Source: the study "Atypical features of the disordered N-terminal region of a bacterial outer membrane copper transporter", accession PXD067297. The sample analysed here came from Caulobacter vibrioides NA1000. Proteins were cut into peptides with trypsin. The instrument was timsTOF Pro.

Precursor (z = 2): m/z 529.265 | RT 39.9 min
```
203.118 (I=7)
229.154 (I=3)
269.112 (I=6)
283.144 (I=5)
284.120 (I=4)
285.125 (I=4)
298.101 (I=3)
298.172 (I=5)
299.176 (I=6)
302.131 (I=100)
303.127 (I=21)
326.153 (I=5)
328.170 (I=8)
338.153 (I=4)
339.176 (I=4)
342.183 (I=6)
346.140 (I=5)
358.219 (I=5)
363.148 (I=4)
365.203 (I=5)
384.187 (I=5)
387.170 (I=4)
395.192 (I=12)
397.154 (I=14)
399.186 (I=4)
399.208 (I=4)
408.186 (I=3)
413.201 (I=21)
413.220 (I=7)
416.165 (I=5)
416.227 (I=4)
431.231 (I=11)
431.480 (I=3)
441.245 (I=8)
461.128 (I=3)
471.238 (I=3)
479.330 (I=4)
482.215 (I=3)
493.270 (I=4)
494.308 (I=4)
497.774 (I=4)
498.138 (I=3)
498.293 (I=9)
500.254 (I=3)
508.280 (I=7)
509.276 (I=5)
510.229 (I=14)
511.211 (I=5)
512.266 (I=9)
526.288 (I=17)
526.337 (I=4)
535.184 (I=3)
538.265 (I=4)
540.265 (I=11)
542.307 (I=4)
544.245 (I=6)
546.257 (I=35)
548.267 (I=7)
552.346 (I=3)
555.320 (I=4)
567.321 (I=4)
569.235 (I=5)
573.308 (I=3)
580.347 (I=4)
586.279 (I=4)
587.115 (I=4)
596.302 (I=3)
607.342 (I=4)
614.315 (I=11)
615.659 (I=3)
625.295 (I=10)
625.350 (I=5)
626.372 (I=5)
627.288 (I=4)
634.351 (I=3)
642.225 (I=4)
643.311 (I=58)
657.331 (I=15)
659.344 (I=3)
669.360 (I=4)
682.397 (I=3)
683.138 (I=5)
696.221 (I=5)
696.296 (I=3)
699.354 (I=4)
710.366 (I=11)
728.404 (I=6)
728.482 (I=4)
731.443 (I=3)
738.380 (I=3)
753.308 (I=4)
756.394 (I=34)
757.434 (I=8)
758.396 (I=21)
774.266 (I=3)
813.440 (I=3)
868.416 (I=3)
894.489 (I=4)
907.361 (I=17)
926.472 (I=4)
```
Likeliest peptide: MVLSDPLPGE
Estimated probability: 0.95
Modifications: none
Molecular formula: C46H76N10O16S
Calculated monoisotopic mass: 1056.5161 Da
Intensity explained: 39%
Bond coverage: 5 of 9
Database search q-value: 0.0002
Protein: OAR protein (CCNA_00974, A0A0H3C6X0)
Location: 795-804
Taxon: Caulobacter vibrioides
Precursor neutral mass: 1056.515 Da
Cleavage: one end was not made by the enzyme
Residues whose order the peaks leave open: V2-S4, P8-E10
Labelled peaks: y3+ = 302.13, y5+ = 512.27, y6+ = 627.29, y9+ = 926.47, b4+ = 431.23, b5+ = 546.26, b6+ = 643.31, b7+ = 756.39, y3-H2O+ = 284.12, b4-H2O+ = 413.22, b6-H2O+ = 625.30, b7-H2O+ = 738.38, a2+ = 203.12, int(LSDP) = 413.20